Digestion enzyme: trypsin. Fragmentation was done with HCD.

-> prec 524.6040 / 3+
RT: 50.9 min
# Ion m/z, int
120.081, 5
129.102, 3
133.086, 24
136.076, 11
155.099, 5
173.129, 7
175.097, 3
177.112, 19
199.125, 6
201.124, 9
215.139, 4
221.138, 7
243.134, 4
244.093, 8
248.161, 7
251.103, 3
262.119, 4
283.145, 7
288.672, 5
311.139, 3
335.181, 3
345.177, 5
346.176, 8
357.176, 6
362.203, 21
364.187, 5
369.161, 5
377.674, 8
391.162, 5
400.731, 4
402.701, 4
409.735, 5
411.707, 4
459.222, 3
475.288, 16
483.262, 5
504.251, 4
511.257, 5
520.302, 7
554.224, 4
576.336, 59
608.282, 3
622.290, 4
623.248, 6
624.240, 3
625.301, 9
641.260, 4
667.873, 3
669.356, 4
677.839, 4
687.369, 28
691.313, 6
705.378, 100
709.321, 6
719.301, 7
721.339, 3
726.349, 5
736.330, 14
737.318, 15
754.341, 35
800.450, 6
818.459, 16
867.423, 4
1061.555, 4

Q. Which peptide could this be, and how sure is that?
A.
* LSYFNELETINTK (almost certain)

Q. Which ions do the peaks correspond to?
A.
  248.161 y2
  362.203 y3
  475.288 y4
  576.336 y5
  288.672 y5 2+
  705.378 y6
  818.459 y7
  409.735 y7 2+
  1061.555 y9
  201.124 b2
  364.187 b3
  511.257 b4
  625.301 b5
  754.341 b6
  867.423 b7
  129.102 y1-H2O
  345.177 y3-NH3
  687.369 y6-H2O
  800.450 y7-H2O
  400.731 y7-H2O 2+
  346.176 b3-H2O
  736.330 b6-H2O
  737.318 b6-NH3
  173.129 a2
  483.262 a4
  726.349 a6
  215.139 int(TI)
  243.134 int(EL)
  244.093 int(NE)
  251.103 int(SY)
  262.119 int(FN)
  283.145 int(YF-CO)
  311.139 int(YF)
  357.176 int(NEL)
  391.162 int(FNE)
  554.224 int(YFNE)
  120.081 imm. F
  136.076 imm. Y